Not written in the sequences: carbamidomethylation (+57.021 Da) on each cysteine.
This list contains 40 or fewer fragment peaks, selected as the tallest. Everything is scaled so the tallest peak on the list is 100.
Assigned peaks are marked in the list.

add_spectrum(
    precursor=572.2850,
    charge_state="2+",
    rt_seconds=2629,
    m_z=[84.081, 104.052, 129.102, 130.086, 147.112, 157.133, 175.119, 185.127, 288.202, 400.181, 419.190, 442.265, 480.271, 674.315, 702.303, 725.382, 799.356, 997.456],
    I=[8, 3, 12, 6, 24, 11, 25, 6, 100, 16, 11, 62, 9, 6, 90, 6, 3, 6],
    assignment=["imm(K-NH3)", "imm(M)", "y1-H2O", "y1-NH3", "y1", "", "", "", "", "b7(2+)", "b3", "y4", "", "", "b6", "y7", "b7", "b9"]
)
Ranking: {"MMRPGEPPTK": "90%"}
Modified residues: none | Elemental formula: C48H82N14O14S2 | Calculated mass: 1142.5576 Da | Protein match: DNA-directed RNA polymerase subunit beta (rpoB, Q88QP2) | Residues: 374-383 | Organism: Pseudomonas putida

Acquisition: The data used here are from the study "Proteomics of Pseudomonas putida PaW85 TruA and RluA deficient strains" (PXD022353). The sample was taken from Pseudomonas putida KT2440. Peptides were produced with trypsin as the protease. Recorded on LTQ Orbitrap XL.